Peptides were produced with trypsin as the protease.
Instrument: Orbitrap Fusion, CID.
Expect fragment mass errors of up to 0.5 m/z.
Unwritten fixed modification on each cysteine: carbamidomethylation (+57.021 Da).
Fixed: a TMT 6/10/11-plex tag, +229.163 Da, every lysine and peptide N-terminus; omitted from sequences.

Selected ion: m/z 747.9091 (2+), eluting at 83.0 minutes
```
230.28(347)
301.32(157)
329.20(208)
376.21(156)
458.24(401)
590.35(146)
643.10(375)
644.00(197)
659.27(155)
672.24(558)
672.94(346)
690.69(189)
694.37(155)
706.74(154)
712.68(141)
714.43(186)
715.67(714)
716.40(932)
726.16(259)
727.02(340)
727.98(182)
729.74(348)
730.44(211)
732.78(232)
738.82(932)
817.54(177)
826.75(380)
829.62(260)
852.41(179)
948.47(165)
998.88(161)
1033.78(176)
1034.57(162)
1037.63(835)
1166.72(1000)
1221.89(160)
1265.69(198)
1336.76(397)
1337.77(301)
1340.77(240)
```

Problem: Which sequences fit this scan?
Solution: VEGGAVSFGTSVR
How sure: 98%

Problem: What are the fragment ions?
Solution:
y12 1166.72
parent-18^2 738.82
y11 1037.63
b2 458.24
b5 643.10
b7 829.62
b1 329.20
b5 iso1 644.00
a6 714.43
y8 852.41
b9 1033.78
a8 948.47
b11 1221.89
a1 301.32

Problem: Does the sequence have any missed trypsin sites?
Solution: Zero missed sites.

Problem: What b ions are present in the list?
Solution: b1, b2, b5, b7, b9 and b11.